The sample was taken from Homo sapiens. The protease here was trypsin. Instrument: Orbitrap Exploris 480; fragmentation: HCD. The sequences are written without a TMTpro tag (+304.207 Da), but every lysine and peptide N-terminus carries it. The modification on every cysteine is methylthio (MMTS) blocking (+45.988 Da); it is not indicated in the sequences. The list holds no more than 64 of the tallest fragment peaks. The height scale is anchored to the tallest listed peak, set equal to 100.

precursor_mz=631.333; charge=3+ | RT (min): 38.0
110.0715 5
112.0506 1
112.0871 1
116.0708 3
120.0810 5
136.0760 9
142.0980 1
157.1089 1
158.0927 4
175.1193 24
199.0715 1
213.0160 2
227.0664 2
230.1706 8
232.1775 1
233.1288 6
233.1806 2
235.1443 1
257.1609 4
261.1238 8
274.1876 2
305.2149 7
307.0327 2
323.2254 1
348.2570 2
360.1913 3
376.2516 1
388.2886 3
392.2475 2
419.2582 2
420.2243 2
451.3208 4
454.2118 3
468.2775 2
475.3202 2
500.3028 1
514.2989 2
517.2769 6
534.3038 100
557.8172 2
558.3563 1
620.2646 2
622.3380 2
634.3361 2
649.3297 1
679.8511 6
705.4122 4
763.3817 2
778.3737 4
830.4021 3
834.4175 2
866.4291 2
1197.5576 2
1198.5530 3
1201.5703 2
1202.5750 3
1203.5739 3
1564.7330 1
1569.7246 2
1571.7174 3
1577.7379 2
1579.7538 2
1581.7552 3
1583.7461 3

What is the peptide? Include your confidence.
1. CLKDEDPYVR (almost certain)

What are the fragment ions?
y(4) (534.3038), y(1) (175.1193), immonium Y (136.0760), internal PY (261.1238), intact tag (305.2149), y(4)-NH3 (517.2769), internal PY-CO (233.1288), b(6)²⁺ (679.8511), y(6) (778.3737), y(2)-NH3 (257.1609), y(1)-NH3 (158.0927), b(1) (454.2118), internal PYV (360.1913), b(4)²⁺ (557.8172), b(5)²⁺ (622.3380), y(2) (274.1876), y(3)-NH3 (420.2243), immonium R-NH3 (112.0871), y(5) (649.3297), b(3)²⁺ (500.3028), y(1)-H2O (157.1089)